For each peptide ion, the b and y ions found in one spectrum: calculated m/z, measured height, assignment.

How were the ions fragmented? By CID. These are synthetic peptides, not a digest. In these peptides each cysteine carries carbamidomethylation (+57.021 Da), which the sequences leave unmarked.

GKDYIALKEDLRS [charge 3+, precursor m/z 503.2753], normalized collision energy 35
151.079: 1 [b3^2+]
186.124: 8 [b2]
188.121: 1 [y3^2+]
262.151: 2 [y2]
289.153: 1 [b5^2+]
301.151: 5 [b3]
324.671: 1 [b6^2+]
374.203: 13 [y6^2+]
375.235: 76 [y3]
381.213: 1 [b7^2+]
430.745: 4 [y7^2+]
445.261: 1 [b8^2+]
464.214: 4 [b4]
466.264: 12 [y8^2+]
490.262: 9 [y4]
509.782: 1 [b9^2+]
522.806: 7 [y9^2+]
567.295: 42 [b10^2+]
577.298: 6 [b5]
604.338: 22 [y10^2+]
619.305: 36 [y5]
623.838: 1 [b11^2+]
648.335: 7 [b6]
661.851: 100 [y11^2+]
701.888: 1 [b12^2+]
747.400: 12 [y6]
761.419: 15 [b7]
860.484: 4 [y7]
889.514: 2 [b8]
931.521: 5 [y8]
1018.557: 1 [b9]
1044.605: 1 [y9]
1133.584: 1 [b10]

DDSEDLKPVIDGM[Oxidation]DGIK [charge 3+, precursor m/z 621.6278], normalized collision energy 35
231.061: 8 [b2]
260.197: 8 [y2]
290.144: 20 [y5^2+]
317.218: 5 [y3]
318.093: 10 [b3]
376.168: 13 [y7^2+]
402.175: 3 [b7^2+]
432.710: 27 [y8^2+]
447.136: 11 [b4]
450.701: 5 [b8^2+]
482.244: 9 [y9^2+]
500.235: 22 [b9^2+]
530.771: 32 [y10^2+]
556.777: 23 [b10^2+]
562.163: 11 [b5]
579.281: 11 [y5]
594.818: 47 [y11^2+]
614.291: 16 [b11^2+]
636.302: 28 [y6]
642.801: 12 [b12^2+]
651.360: 23 [y12^2+]
675.247: 34 [b6]
708.874: 81 [y13^2+]
716.319: 47 [b13^2+]
751.329: 78 [y7]
773.395: 29 [y14^2+]
773.833: 29 [b14^2+]
802.343: 19 [b15^2+]
803.342: 13 [b7]
816.911: 100 [y15^2+]
858.885: 16 [b16^2+]
864.413: 21 [y8]
874.425: 6 [y16^2+]
900.395: 4 [b8]
963.482: 4 [y9]
999.463: 24 [b9]
1060.534: 2 [y10]
1112.547: 4 [b10]

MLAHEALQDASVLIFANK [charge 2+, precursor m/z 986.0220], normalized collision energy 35
316.169: 1 [b3]
332.193: 9 [y3]
453.228: 9 [b4]
479.261: 46 [y4]
481.787: 1 [y9^2+]
505.242: 1 [b9^2+]
539.301: 1 [y10^2+]
540.761: 4 [b10^2+]
582.270: 27 [b5]
584.277: 1 [b11^2+]
592.345: 25 [y5]
603.330: 13 [y11^2+]
633.811: 5 [b12^2+]
653.308: 34 [b6]
659.872: 1 [y12^2+]
690.353: 17 [b13^2+]
695.390: 2 [y13^2+]
705.429: 41 [y6]
746.895: 5 [b14^2+]
766.392: 49 [b7]
804.498: 20 [y7]
820.429: 10 [b15^2+]
828.441: 49 [y15^2+]
855.948: 10 [b16^2+]
863.960: 41 [y16^2+]
891.530: 28 [y8]
894.450: 34 [b8]
912.969: 8 [b17^2+]
920.502: 10 [y17^2+]
962.567: 52 [y9]
1009.477: 41 [b9]
1077.594: 58 [y10]
1080.514: 34 [b10]
1167.546: 19 [b11]
1205.652: 63 [y11]
1266.615: 30 [b12]
1318.737: 46 [y12]
1379.699: 57 [b13]
1389.774: 62 [y13]
1492.783: 100 [b14]
1518.816: 48 [y14]
1639.851: 33 [b15]
1726.912: 1 [y16]
1824.931: 7 [b17]

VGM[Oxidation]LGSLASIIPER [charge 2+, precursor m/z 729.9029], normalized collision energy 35
304.133: 4 [b3]
304.162: 4 [y2]
393.229: 1 [y7^2+]
401.214: 100 [y3]
417.217: 3 [b4]
449.771: 1 [y8^2+]
474.238: 3 [b5]
514.298: 51 [y4]
561.270: 3 [b6]
578.340: 1 [y11^2+]
627.382: 10 [y5]
651.858: 3 [y12^2+]
674.354: 10 [b7]
680.369: 2 [y13^2+]
714.414: 33 [y6]
745.391: 11 [b8]
785.452: 29 [y7]
832.423: 5 [b9]
898.536: 9 [y8]
945.507: 16 [b10]
985.568: 7 [y9]
1042.589: 18 [y10]
1058.591: 64 [b11]
1155.644: 7 [b12]
1155.673: 7 [y11]
1284.687: 2 [b13]
1302.709: 1 [y12]
1359.730: 1 [y13]

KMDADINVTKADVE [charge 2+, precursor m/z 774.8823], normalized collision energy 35
247.129: 3 [y2]
260.143: 2 [b2]
362.156: 1 [y3]
375.170: 9 [b3]
381.206: 1 [y7^2+]
433.193: 4 [y4]
438.227: 1 [y8^2+]
444.218: 2 [b8^2+]
446.207: 3 [b4]
494.742: 2 [b9^2+]
494.769: 2 [y9^2+]
552.283: 1 [y10^2+]
558.790: 2 [b10^2+]
561.234: 34 [b5]
561.288: 34 [y5]
587.801: 2 [y11^2+]
594.308: 11 [b11^2+]
645.315: 5 [y12^2+]
651.822: 100 [b12^2+]
662.336: 29 [y6]
674.318: 22 [b6]
701.356: 81 [b13^2+]
761.404: 9 [y7]

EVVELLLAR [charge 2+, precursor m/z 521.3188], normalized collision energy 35
175.119: 8 [y1]
229.118: 22 [b2]
236.666: 1 [y4^2+]
246.156: 56 [y2]
293.208: 1 [y5^2+]
328.187: 5 [b3]
357.729: 2 [y6^2+]
359.240: 100 [y3]
407.263: 31 [y7^2+]
457.229: 5 [b4]
472.324: 77 [y4]
570.313: 9 [b5]
585.408: 43 [y5]
683.397: 12 [b6]
714.451: 43 [y6]
796.482: 12 [b7]
813.519: 35 [y7]
867.519: 5 [b8]
912.588: 1 [y8]

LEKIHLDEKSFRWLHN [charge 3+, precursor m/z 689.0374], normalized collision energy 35
243.134: 5 [b2]
270.120: 7 [y2]
285.145: 1 [y4^2+]
311.190: 2 [b5^2+]
363.196: 1 [y5^2+]
371.229: 6 [b3]
383.204: 2 [y3]
425.245: 5 [b7^2+]
480.246: 7 [y7^2+]
484.313: 24 [b4]
489.766: 3 [b8^2+]
544.293: 23 [y8^2+]
553.814: 10 [b9^2+]
569.283: 7 [y4]
597.330: 11 [b10^2+]
608.815: 100 [y9^2+]
621.372: 9 [b5]
666.328: 43 [y10^2+]
722.870: 21 [y11^2+]
725.384: 19 [y5]
734.456: 12 [b6]
748.915: 5 [b12^2+]
791.400: 72 [y12^2+]
841.954: 7 [b13^2+]
847.942: 55 [y13^2+]
849.483: 45 [b7]
872.453: 5 [y6]
898.496: 40 [b14^2+]
911.989: 46 [y14^2+]
959.485: 13 [y7]
967.026: 38 [b15^2+]
976.510: 8 [y15^2+]
978.525: 8 [b8]
1087.580: 1 [y8]
1106.620: 8 [b9]
1193.652: 1 [b10]
1216.622: 2 [y9]
1331.649: 1 [y10]